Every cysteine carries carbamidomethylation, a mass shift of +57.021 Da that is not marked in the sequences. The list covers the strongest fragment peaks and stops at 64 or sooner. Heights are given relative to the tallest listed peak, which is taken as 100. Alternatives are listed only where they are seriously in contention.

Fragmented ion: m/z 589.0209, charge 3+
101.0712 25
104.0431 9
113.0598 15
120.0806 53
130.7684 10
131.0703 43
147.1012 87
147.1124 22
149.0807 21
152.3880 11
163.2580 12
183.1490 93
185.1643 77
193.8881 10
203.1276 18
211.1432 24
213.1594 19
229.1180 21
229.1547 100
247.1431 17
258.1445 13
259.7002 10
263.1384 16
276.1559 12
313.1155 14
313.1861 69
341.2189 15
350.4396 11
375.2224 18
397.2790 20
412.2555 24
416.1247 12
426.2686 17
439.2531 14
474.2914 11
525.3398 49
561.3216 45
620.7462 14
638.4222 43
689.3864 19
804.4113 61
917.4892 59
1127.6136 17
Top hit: VLQALIPILDQSVVEK
Confidence: 99%
PTMs: none
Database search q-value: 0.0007
Organism: Oryza sativa
Neutral mass: 1764.041 Da
Residues whose order the peaks leave open: V1-L2, P7-I8
Fragment ions: a(2) at 185.1643, int(LQA) at 313.1861, y(7) at 804.4113, y(8) at 917.4892, b(5) at 525.3398, y(5) at 561.3216, b(6) at 638.4222, Q immonium at 101.0712, b(4) at 412.2555, y(1) at 147.1124, b(2) at 213.1594, y(6) at 689.3864, y(3) at 375.2224, y(10) at 1127.6136, int(LQAL) at 426.2686, b(3) at 341.2189, int(PILD) at 439.2531, y(2)-H2O at 258.1445, y(2) at 276.1559, y(4) at 474.2914

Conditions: The analysed material came from Oryza sativa. Sample details: material: etiolated seedlings; treatment: ethylene; dose: 10 μL/L; time: 8 h ethylene, 2-day-old seedlings; extract: GFP-Trap immunoprecipitation. Digestion protease: trypsin. Instrument = Q Exactive.